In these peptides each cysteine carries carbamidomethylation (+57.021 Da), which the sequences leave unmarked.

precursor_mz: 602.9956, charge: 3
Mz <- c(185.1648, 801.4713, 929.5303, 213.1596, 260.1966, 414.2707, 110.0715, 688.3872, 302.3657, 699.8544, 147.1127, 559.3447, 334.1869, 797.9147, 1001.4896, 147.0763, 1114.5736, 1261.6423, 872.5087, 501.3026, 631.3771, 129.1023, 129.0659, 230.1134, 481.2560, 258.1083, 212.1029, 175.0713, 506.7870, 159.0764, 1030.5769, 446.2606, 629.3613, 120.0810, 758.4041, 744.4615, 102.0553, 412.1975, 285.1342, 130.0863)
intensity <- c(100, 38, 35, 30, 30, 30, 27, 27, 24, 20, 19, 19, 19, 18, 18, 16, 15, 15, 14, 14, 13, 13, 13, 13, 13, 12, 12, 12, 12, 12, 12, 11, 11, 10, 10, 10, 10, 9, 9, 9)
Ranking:
  LVPVHFINEEQSPGIK, 99%
Elemental formula: C83H131N21O24; Theoretical neutral mass: 1805.9676 Da; Error: -1.4 ppm; Source protein: Large ribosomal subunit protein bL25 (rplY, Q5ZS67); Location: 106-121; Observed mass: 1805.965 Da
Annotation:
102.0553: immonium E
110.0715: immonium H
120.0810: immonium F
129.1023: y1-H2O
130.0863: y1-NH3
147.1127: y1
185.1648: a2
213.1596: b2
230.1134: int. EQ-CO
258.1083: int. EQ
260.1966: y2
285.1342: int. HF
334.1869: int. PVH
414.2707: y4
481.2560: int. PVHF
501.3026: y5
629.3613: y6
699.8544: y12++
758.4041: y7
797.9147: y14++
1001.4896: y9
1114.5736: y10
1261.6423: y11

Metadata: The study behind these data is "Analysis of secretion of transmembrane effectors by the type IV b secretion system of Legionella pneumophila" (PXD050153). The origin of the sample is Legionella pneumophila. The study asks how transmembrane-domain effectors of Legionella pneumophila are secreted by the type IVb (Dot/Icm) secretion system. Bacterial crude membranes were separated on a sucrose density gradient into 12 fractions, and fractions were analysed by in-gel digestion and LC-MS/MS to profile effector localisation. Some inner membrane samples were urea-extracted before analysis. enzyme=trypsin. Setup: Q Exactive, HCD.